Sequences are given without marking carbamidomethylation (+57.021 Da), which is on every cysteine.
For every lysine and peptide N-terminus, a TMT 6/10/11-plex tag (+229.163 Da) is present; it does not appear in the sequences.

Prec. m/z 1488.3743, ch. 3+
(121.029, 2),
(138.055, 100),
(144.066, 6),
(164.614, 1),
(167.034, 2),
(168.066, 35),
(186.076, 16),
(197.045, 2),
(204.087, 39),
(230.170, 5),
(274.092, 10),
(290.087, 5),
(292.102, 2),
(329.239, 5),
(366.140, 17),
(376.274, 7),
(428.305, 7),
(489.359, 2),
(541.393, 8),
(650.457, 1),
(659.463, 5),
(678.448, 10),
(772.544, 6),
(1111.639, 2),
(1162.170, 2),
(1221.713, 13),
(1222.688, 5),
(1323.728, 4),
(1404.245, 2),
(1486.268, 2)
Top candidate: not identified
Observed mass: 4462.101 Da

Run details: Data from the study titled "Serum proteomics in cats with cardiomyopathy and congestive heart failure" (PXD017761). Sample from Felis catus. Recorded for this sample: material: serum. Proteolytic enzyme: trypsin. For these measurements the instrument was Q Exactive.